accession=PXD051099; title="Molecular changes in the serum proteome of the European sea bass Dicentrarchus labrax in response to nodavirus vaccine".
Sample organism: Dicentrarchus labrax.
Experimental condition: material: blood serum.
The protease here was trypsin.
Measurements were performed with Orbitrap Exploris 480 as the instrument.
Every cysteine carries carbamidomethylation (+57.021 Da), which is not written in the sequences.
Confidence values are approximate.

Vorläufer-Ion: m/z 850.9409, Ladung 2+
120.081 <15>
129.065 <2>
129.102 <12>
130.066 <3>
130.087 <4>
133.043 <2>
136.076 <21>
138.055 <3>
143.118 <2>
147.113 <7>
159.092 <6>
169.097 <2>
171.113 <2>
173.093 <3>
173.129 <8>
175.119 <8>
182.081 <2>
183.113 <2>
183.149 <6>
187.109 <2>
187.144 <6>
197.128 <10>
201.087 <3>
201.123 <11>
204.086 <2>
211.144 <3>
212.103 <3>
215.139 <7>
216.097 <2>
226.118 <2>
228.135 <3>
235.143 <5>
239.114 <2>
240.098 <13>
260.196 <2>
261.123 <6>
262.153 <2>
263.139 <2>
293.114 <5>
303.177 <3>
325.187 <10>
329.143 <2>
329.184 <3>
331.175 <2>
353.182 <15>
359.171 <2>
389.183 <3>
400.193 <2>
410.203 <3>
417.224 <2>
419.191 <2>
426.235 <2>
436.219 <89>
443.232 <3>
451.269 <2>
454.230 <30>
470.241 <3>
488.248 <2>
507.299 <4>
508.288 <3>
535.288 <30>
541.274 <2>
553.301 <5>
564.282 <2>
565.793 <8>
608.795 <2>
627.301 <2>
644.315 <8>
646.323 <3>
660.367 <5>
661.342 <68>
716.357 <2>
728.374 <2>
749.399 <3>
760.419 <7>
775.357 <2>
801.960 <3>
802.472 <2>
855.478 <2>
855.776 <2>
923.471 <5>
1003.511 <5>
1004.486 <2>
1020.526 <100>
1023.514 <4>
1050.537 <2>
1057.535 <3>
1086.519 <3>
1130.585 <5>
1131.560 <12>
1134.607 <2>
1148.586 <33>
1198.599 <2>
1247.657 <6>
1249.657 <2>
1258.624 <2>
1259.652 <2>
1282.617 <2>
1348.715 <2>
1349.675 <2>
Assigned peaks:
- 175.119: y1+
- 303.177: y2+
- 417.224: y3+
- 564.282: y4+
- 661.342: y5+
- 760.419: y6+
- 923.471: y7+
- 1020.526: y8+
- 1148.586: y9+
- 1247.657: y10+
- 1348.715: y11+
- 240.098: b2+
- 353.182: b3+
- 454.230: b4+
- 553.301: b5+
- 400.193: y3-NH3+
- 644.315: y5-NH3+
- 1003.511: y8-NH3+
- 1131.560: y9-NH3+
- 436.219: b4-H2O+
- 535.288: b5-H2O+
- 1023.514: b9-NH3+
- 212.103: a2+
- 325.187: a3+
- 426.235: a4+
- 173.129: int(TV-CO)
- 183.113: int(TV-H2O)
- 187.144: int(IT-CO)
- 197.128: int(VP)
- 201.123: int(TV)
- 215.139: int(IT)
- 226.118: int(QP)
- 228.135: int(VQ)
- 235.143: int(YV-CO)
- 261.123: int(PY)
- 263.139: int(YV)
- 329.184: int(TVQ)
- 359.171: int(PFN)
- 389.183: int(QPY)
- 488.248: int(VQPY)
- 120.081: imm. F
- 136.076: imm. Y
Suggested sequence: (pyro)-QQITVQPYVPFNQR, high
PTMs: cyclisation to pyroglutamate on the N-terminus
Chemical formula: C78H117N21O22
Precursor error: -0.6 ppm
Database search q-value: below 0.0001
Protein: Complement component c3b, tandem duplicate 1 (LOC127354096, A0A8C4GSL5)
Neutral mass: 1699.867 Da